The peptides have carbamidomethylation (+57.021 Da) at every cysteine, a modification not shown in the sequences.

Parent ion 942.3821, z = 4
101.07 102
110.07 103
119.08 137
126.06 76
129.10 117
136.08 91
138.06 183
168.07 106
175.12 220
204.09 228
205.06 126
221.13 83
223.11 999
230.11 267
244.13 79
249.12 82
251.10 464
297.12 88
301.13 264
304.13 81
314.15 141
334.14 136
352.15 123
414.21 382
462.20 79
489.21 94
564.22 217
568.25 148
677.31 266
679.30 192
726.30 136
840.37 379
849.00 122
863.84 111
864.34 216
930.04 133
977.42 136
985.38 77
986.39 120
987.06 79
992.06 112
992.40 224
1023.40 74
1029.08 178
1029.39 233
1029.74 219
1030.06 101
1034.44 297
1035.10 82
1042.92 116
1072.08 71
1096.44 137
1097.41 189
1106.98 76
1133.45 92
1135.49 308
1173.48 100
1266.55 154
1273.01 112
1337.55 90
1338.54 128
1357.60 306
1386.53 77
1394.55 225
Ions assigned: 175.12: y1; 564.22: y4; 677.31: y5; 840.37: y6; 977.42: y7; 489.21: y7 2+; 1034.44: y8; 1135.49: y9; 568.25: y9 2+; 1266.55: y10; 1337.55: y11; 726.30: y12 2+; 863.84: y14 2+; 1042.92: y17 2+; 1106.98: y18 2+; 1273.01: y21 2+; 849.00: y21 3+; 1394.55: y23 2+; 930.04: y23 3+; 992.06: y24 3+; 1096.44: y27 3+; 251.10: b2; 352.15: b3; 334.14: b3-H2O; 462.20: b4-H2O; 1386.53: b24-H2O 2+; 223.11: a2; 230.11: int. TQ; 244.13: int. DK; 301.13: int. WN; 304.13: int. AMT; 314.15: int. QGQ; 414.21: int. HYI; 101.07: imm. Q; 110.07: imm. H; 136.08: imm. Y; 864.34: y14 2+ 13C
Potential peptides:
1) SYTQGQQWNEGCDKVCVCDNAMTGHYICNDR [high]
Mods: only the fixed ones
Formula: C152H228N48O55S5
Monoisotopic mass: 3765.5123 Da
Precursor error: -3.5 ppm
Matched intensity: 66%
Bonds covered: 19 of 30
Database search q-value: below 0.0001
Source protein: Uncharacterized protein (DPMN_171461, A0A9D4IFL1)
Residues: 2017-2047

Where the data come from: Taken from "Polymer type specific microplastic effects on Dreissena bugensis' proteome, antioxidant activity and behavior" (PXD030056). The biological material was derived from Dreissena rostriformis bugensis. Recorded for this sample: material: digestive gland. The protease here was trypsin. Acquired on Q Exactive HF-X.